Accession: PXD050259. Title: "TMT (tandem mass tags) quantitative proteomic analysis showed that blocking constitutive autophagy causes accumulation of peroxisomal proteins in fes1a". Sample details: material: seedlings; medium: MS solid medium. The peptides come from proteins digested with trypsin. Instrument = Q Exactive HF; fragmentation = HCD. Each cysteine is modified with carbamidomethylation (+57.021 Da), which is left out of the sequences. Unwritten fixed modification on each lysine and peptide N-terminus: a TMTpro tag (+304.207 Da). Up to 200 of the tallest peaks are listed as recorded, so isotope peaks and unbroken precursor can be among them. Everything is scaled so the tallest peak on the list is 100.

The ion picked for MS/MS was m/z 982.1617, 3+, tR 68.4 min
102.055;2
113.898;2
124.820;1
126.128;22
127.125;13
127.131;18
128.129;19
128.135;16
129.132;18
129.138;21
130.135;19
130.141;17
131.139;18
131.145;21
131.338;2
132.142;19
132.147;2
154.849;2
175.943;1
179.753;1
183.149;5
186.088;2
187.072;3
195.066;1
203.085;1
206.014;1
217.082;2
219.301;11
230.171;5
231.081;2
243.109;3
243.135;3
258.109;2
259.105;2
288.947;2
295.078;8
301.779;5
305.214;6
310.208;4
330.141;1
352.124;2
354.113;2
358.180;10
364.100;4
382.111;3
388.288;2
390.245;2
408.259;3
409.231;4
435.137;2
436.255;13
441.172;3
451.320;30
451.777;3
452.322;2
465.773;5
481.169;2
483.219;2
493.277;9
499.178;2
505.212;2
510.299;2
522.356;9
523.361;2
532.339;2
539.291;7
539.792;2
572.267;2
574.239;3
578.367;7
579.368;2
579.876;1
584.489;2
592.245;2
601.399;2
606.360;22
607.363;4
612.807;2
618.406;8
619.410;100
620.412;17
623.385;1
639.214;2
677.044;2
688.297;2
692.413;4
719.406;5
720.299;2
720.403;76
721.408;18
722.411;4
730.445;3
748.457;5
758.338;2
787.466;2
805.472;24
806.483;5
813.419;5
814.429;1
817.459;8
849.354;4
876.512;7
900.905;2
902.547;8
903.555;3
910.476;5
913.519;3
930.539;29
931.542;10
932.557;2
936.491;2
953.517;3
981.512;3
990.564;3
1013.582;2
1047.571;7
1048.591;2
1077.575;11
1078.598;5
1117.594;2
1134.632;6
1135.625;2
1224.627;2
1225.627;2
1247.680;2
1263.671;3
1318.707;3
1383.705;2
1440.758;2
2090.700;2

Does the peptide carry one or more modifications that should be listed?
Yes. To be listed: oxidation on M7 and oxidation on M8.

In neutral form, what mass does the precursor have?
2943.463 Da, obtained as 3 × (m/z − 1.00728).

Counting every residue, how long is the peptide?
Number of residues: 23.

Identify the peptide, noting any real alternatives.
MGINPIM(ox)M(ox)SAGELESGNAGEPAK (near certain)

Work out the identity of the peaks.
102.055 is immonium E | 126.128 is reporter ion | 127.125 is reporter ion | 127.131 is reporter ion | 128.129 is reporter ion | 128.135 is reporter ion | 129.132 is reporter ion | 129.138 is reporter ion | 130.135 is reporter ion | 130.141 is reporter ion | 131.139 is reporter ion | 131.145 is reporter ion | 132.142 is reporter ion | 132.147 is reporter ion | 186.088 is int. NA | 187.072 is int. GE | 217.082 is int. ES | 243.109 is int. GNA | 243.135 is int. EL | 258.109 is int. AGE | 259.105 is int. SGN | 295.078 is int. M(ox)M(ox) | 305.214 is tag ion | 310.208 is y3++ | 330.141 is int. SGNA | 358.180 is int. PIM(ox) | 364.100 is int. M(ox)M(ox)S-H2O | 382.111 is int. M(ox)M(ox)S | 408.259 is a1 | 436.255 is b1 | 451.320 is y1 | 452.322 is y1 iso1 | 493.277 is b2 | 505.212 is int. PIM(ox)M(ox) | 522.356 is y2 | 523.361 is y2 iso1 | 578.367 is a3 | 579.368 is a3 iso1 | 592.245 is int. PIM(ox)M(ox)S | 601.399 is y3-H2O | 606.360 is b3 | 607.363 is b3 iso1 | 619.410 is y3 | 620.412 is y3 iso1 | 692.413 is a4 | 720.403 is b4 | 721.408 is b4 iso1 | 722.411 is b4 iso2 | 730.445 is y4-H2O | 748.457 is y4 | 787.466 is y5-H2O | 805.472 is y5 | 806.483 is y5 iso1 | 817.459 is b5 | 876.512 is y6 | 902.547 is a6 | 903.555 is a6 iso1 | 913.519 is b6-NH3 | 930.539 is b6 | 931.542 is b6 iso1 | 990.564 is y7 | 1013.582 is b7-CH4SO | 1047.571 is y8 | 1077.575 is b7

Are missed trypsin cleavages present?
Missed sites: 0.

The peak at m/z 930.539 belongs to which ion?
The peak at m/z 930.539 comes from b6, that is, the first 6 residues (MGINPI), charge 1+.